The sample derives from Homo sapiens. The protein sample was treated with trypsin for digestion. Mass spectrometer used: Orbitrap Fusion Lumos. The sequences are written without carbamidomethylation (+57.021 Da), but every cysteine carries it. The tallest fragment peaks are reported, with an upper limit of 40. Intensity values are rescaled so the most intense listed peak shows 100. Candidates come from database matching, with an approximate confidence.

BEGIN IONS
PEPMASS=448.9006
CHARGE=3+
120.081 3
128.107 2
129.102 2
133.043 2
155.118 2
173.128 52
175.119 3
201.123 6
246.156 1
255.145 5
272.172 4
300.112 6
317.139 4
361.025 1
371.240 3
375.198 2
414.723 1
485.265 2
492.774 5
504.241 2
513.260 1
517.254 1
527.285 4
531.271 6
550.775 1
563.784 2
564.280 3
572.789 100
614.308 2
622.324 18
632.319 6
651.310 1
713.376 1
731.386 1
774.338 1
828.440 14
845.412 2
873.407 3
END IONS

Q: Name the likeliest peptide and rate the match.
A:
#1 TVCRPVTCVPR (0.99)

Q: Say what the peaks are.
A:
y(1) 175.119
y(2) 272.172
y(3) 371.240
y(4) 531.271
y(5) 632.319
y(6) 731.386
y(7) 828.440
y(7)++ 414.723
y(8)++ 492.774
y(9)++ 572.789
y(10)++ 622.324
b(2) 201.123
b(4) 517.254
b(5) 614.308
b(6) 713.376
y(2)-NH3 255.145
y(4)-H2O 513.260
y(9)-H2O++ 563.784
y(9)-NH3++ 564.280
a(2) 173.128
int. CR 317.139
imm(C(cam)) 133.043

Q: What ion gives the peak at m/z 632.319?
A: That peak, m/z 632.319, is y(5): the last 5 residues (TCVPR), charge 1+.

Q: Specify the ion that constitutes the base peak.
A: m/z 572.789 represents y(9)++, namely the last 9 residues (CRPVTCVPR), charge 2+.